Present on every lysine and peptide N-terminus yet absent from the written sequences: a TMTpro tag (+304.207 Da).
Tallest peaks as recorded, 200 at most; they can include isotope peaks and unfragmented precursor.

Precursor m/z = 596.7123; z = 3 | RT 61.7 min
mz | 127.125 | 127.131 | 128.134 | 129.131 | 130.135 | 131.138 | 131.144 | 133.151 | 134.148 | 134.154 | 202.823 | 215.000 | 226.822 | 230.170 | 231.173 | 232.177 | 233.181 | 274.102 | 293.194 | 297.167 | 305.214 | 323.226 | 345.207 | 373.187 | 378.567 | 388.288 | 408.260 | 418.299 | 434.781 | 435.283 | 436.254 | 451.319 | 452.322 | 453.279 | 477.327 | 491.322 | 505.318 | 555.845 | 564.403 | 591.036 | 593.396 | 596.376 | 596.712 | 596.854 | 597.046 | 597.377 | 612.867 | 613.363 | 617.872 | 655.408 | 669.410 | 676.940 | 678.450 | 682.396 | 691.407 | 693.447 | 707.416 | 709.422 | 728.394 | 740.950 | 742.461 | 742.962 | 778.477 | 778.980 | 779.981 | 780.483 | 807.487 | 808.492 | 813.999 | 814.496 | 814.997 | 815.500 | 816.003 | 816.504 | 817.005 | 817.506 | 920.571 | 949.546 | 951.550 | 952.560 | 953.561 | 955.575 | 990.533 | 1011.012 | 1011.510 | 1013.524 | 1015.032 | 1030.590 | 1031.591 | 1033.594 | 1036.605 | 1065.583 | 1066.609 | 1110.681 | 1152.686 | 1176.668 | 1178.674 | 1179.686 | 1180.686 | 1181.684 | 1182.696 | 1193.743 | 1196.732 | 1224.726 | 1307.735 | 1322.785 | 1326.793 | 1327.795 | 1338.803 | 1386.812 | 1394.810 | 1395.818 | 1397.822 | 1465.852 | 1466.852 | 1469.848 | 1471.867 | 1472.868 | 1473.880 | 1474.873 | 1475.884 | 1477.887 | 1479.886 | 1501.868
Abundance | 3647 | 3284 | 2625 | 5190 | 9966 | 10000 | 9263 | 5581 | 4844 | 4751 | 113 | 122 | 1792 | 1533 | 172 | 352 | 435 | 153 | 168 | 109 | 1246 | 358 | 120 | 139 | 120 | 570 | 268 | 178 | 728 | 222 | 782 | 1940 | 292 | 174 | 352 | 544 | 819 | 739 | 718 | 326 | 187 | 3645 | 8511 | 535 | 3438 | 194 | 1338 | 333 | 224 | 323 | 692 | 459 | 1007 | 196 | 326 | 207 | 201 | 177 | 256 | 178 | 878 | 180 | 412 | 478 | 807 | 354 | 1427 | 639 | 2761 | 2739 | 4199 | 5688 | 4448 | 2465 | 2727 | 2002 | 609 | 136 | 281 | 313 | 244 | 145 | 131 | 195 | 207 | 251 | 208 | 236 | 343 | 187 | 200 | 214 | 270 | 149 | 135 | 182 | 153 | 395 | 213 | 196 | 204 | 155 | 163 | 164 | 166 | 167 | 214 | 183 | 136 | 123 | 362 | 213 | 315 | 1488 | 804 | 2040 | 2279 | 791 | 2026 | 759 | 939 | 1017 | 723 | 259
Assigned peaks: 451.319 (y1 +K) | 564.403 (y2 +L) | 678.450 (y3 +N) | 807.487 (y4 +E) | 920.571 (y5 +I) | 676.940 (y6^2 +K) | 436.254 (b1 +M) | 434.781 (b2^2 +K) | 491.322 (b3^2 +I) | 1110.681 (b4 +E) | 555.845 (b4^2) | 1224.726 (b5 +N) | 612.867 (b5^2) | 669.410 (b6^2 +L) | 408.260 (a1) | 1196.732 (a5) | 591.036 (parent-NH3^3) | 596.712 (parent^3) | 305.214 (whole tag) | 127.125 (reporter) | 127.131 (reporter) | 128.134 (reporter) | 129.131 (reporter) | 130.135 (reporter) | 131.138 (reporter) | 131.144 (reporter) | 133.151 (reporter) | 134.148 (reporter) | 134.154 (reporter) | 435.283 (b2^2+i) | 452.322 (y1+i) | 597.046 (parent^3+i) | 597.377 (parent^3+2i) | 613.363 (b5^2+i) | 808.492 (y4+i)
Hits:
- MKIENLK, confident, 99%
PTMs: only the fixed ones | Formula: C62[13C]21H145N13[15N]6O20S | Mass error: -0.6 ppm | Backbone bonds with an ion: 6 of 6 | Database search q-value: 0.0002 | Source protein: ABC transporter ATP-binding protein (Bd1769, Q6MM73) | Location: 1-7 | Precursor neutral mass: 1787.115 Da | Order not shown by the fragments: none

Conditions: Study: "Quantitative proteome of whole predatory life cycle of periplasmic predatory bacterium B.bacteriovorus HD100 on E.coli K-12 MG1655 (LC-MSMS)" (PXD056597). Species sampled: Bdellovibrio bacteriovorus HD100. Sample details: strain: HD100 and K-12 MG1655; material: cell pellet; genotype: wild type; medium: Ca/HEPES buffer. Digested with trypsin. MS/MS acquired on Orbitrap Fusion Lumos.